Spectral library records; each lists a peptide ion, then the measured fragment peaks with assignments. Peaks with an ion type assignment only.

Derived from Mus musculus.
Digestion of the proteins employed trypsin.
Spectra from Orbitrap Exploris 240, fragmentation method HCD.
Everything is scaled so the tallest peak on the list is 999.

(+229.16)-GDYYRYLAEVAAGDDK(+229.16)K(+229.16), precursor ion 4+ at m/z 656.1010
[
136.074: 717 Y immonium
230.167: 999 whole tag
367.265: 459 y2++
376.270: 565 y1+
402.212: 420 b2+
424.778: 453 y3++
442.720: 230 b5++
510.800: 119 y5++
515.735: 126 b6-NH3++
546.315: 202 y6++
565.273: 271 b3+
580.790: 84 b7++
581.837: 321 y7++
616.313: 86 b8++
631.368: 390 y8++
680.827: 338 b9++
695.886: 206 y9++
728.332: 158 b4+
730.364: 260 b10++
731.407: 436 y10++
740.729: 214 y15+++
765.878: 321 b11++
787.948: 137 y11++
801.401: 99 b12++
867.404: 356 b5-NH3+
887.419: 165 b14++
944.933: 327 b15++
1020.594: 89 y5+
1030.466: 279 b6-NH3+
1091.621: 120 y6+
1143.549: 144 b7-NH3+
]
Match probability: 99%

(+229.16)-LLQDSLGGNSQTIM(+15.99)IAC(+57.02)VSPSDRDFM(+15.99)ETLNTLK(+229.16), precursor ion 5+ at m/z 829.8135
[
133.041: 123 C(cam) immonium
187.141: 148 int(TI-CO)
198.084: 52 int(SQ-H2O)
202.079: 65 int(NS)
215.136: 65 int(TI)
216.095: 138 int(SQ)
228.131: 48 int(LN)
229.090: 60 int(GGN)
230.166: 219 whole tag
232.071: 87 int(AC(+57.02))
233.128: 172 int(IM(+15.99)-CO)
261.123: 229 int(IM(+15.99))
299.130: 92 int(SQT-H2O)
316.120: 82 int(GGNS)
317.140: 47 int(SQT)
332.158: 133 int(M(+15.99)IA)
343.249: 198 b1+
343.718: 47 y4-H2O++
347.133: 54 int(C(+57.02)VS)
362.169: 112 int(TIM(+15.99))
376.270: 876 y1+
456.331: 320 b2+
489.352: 744 y2+
584.388: 302 b3+
590.398: 469 y3+
686.428: 160 y4-H2O+
687.411: 134 y4-NH3+
699.412: 837 b4+
704.438: 732 y4+
758.448: 77 a5+
768.432: 469 b5-H2O+
786.442: 999 b5+
817.521: 149 y5+
871.531: 159 a6+
881.515: 112 b6-H2O+
899.525: 545 b6+
918.565: 56 y6+
924.473: 175 y14-CH4SO++
947.464: 48 y14-H2O++
947.964: 103 y14-NH3++
956.470: 125 y14++
956.546: 325 b7+
956.973: 178 y14++ isotope
967.988: 181 y15-CH4SO++
990.982: 52 y15-H2O++
991.482: 122 y15-NH3++
999.987: 163 y15++
1013.566: 312 b8+
1017.522: 83 y16-CH4SO++
1049.520: 59 y16++
1050.020: 86 y16++ isotope
1097.534: 133 y17-CH4SO++
1121.027: 53 y17-NH3++
1127.606: 251 b9+
1129.525: 67 y17++
1130.035: 123 y17++ isotope
1133.053: 110 y18-CH4SO++
1156.544: 98 y18-NH3++
1165.052: 79 y18++
1214.639: 108 b10+
1342.694: 76 b11+
1425.729: 46 b12-H2O+
1426.733: 55 b12-H2O+ isotope
1443.740: 47 b12+
]
Match probability: 99%

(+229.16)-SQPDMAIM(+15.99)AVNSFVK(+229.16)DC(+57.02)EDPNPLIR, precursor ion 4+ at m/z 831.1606
[
120.079: 71 F immonium
175.116: 110 y1+
230.166: 225 whole tag
317.197: 35 b1+
417.261: 24 a2+
445.254: 276 b2+
481.305: 43 y4-NH3+
498.331: 114 y4+
657.329: 404 b4+
709.423: 999 y6+
788.368: 168 b5+
793.404: 38 y11++
793.901: 42 y11++ isotope
824.447: 37 y7+
842.933: 51 y12++
859.404: 353 b6+
916.460: 35 y13++
916.970: 48 y13++ isotope
953.489: 24 y8+
959.984: 56 y14++
960.484: 94 y14++ isotope
972.486: 109 b7+
1017.001: 90 y15++
1066.535: 33 y16++
1102.057: 44 y17++
1102.556: 72 y17++ isotope
1113.515: 62 y9+
1190.553: 28 b9+
1191.563: 33 b9+ isotope
1210.542: 42 y10-H2O+
1228.539: 39 y10+
]
Match probability: 95%

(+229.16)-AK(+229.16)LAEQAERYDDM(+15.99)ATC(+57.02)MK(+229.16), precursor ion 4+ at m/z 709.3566
[
133.041: 99 C(cam) immonium
136.074: 106 Y immonium
230.166: 515 whole tag
273.208: 55 a1+
301.202: 61 b1+
329.731: 78 b2++
376.270: 388 y1+
386.273: 94 b3++
421.791: 93 b4++
485.952: 84 b9+++
486.311: 175 b5++
507.309: 376 y2+
550.339: 197 b6++
578.649: 308 b11+++
585.857: 201 b7++
616.991: 570 b12+++
650.378: 202 b8++
667.336: 502 y3+
693.356: 646 parent-CH4SO++++
693.606: 999 parent-CH4SO++++ isotope
719.912: 200 b9-NH3++
768.382: 264 y4+
839.417: 210 y5+
858.957: 82 b11-NH3++
867.470: 53 b11++
916.468: 143 b12-NH3++
922.454: 297 y6-CH4SO+
924.981: 221 b12++
971.615: 41 b5+
986.451: 48 y6+
1037.478: 132 y7-CH4SO+
1315.565: 40 y9-CH4SO+
]
Match probability: 99%